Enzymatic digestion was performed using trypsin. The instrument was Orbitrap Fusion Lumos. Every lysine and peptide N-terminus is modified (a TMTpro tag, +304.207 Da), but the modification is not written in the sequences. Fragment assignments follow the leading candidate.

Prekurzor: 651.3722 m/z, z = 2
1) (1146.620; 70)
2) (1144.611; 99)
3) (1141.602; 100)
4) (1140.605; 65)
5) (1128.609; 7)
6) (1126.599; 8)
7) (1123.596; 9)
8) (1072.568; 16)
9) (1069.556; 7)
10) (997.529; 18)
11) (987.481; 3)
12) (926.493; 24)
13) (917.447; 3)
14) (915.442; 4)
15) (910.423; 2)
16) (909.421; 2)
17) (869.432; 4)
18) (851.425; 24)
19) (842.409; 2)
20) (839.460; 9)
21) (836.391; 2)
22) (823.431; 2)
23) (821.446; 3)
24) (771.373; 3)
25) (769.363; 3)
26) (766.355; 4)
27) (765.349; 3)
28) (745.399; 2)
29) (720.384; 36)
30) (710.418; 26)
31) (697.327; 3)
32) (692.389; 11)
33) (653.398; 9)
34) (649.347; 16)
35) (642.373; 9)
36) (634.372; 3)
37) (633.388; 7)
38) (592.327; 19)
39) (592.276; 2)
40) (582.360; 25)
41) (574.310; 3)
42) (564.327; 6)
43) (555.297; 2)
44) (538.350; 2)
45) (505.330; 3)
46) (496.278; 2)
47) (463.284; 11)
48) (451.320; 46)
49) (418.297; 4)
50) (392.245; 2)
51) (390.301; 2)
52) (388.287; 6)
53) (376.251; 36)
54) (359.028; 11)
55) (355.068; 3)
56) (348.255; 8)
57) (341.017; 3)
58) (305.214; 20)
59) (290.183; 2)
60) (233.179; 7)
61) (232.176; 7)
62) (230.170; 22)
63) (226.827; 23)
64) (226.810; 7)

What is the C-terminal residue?
Lysine [K].

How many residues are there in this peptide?
Residue count: 7.

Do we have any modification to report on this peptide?
No modification to report.

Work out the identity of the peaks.
tag ion 305.214; a(1) 348.255; b(1) 376.251; y(1) 451.320; b(2) 463.284; a(3) 564.327; b(3)-18 574.310; y(2) 582.360; b(3) 592.327; precursor-18^2 642.373; b(4) 649.347; y(3) 653.398; a(5) 692.389; y(4) 710.418; b(5) 720.384; y(5)-18 821.446; a(6) 823.431; y(5) 839.460; b(6) 851.425; y(6) 926.493

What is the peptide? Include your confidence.
ASEGAMK
Confidence: 99%

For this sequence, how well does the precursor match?
Calculated m/z: 651.3726; error: -0.6 ppm.

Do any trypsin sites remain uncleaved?
No missed cleavages.